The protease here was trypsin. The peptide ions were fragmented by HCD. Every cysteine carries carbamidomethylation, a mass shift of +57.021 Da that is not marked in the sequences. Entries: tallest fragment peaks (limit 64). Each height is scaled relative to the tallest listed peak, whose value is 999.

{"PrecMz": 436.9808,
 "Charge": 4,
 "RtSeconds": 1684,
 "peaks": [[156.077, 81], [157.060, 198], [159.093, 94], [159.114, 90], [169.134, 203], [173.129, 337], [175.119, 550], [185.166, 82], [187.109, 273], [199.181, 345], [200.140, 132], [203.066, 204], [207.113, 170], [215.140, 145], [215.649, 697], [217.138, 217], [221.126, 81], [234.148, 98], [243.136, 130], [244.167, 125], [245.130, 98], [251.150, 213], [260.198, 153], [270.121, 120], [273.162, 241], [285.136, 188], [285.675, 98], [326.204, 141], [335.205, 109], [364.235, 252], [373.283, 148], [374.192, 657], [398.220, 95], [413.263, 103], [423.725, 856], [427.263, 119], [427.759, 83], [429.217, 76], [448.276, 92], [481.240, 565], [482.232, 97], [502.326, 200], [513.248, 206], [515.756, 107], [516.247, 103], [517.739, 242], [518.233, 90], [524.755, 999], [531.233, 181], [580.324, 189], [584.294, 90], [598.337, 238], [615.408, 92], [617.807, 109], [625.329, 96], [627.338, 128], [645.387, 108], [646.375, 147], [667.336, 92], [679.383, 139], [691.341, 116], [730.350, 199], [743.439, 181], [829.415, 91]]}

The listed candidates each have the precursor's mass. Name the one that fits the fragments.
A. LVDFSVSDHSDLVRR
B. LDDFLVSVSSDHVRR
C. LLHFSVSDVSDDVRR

LLHFSVSDVSDDVRR, listed as C. In terms of matched b and y ions, the counts are 2 for A, 2 for B and 11 for C.

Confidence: 99%
Ion assignments:
175.119 y1
215.649 y3(2+)
273.162 y4(2+)
374.192 y6(2+)
423.725 y7(2+)
481.240 y8(2+)
524.755 y9(2+)
617.807 y11(2+)
691.341 y12(2+)
364.235 b3
598.337 b5
413.263 y3-NH3
730.350 y6-NH3
829.415 y7-NH3
516.247 y9-NH3(2+)
580.324 b5-H2O
199.181 a2
159.114 int(SV-CO)
187.109 int(SV)
203.066 int(SD)
251.150 int(LH)
285.136 int(HF)
398.220 int(LHF)